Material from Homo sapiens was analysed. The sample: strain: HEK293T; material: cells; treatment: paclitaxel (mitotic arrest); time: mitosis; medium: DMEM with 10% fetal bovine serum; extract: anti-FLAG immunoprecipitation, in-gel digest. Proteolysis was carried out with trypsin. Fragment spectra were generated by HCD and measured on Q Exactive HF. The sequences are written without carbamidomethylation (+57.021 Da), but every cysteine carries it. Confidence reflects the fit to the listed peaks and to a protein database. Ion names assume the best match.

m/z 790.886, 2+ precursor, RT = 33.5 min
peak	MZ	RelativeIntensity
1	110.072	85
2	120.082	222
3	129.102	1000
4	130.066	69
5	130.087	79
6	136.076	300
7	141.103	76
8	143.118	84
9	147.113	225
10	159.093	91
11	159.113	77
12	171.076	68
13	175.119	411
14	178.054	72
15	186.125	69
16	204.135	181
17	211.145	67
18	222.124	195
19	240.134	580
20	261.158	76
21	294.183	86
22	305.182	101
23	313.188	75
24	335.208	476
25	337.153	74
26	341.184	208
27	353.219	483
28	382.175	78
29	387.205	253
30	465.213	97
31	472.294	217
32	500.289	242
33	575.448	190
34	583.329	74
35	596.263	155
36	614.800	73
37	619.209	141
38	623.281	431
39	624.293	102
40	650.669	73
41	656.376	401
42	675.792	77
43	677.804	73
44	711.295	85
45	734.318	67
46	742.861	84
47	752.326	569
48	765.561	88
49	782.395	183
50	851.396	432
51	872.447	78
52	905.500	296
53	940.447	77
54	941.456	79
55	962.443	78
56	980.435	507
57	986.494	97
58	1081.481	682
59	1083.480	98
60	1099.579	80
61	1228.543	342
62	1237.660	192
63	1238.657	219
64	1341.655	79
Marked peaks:
120.082 → imm(F)
129.102 → y1-18
130.087 → y1-17
147.113 → y1
186.125 → y2-18
204.135 → y2
222.124 → b2-18
240.134 → b2
261.158 → int. LF
305.182 → y3
335.208 → b3-18
353.219 → b3
465.213 → y4
472.294 → a4
500.289 → b4
583.329 → b5-18
623.281 → y6
734.318 → y7-18
752.326 → y7
851.396 → y8
941.456 → b8-17
980.435 → y9
1081.481 → y10
1228.543 → y11
1341.655 → y12
Top hit: [Gln->pyro-Glu]-QKLFTEVEGTCTGK (prob. 99%)
Modifications: cyclisation to pyroglutamate on the N-terminus | Molecular formula: C68H109N17O24S | Theoretical neutral mass: 1579.7552 Da | Protein match: DNA-directed RNA polymerase II subunit RPB7 (POLR2G, P62487) | Residues: 28-41 | Taxon: Homo sapiens | Measured neutral mass: 1579.757 Da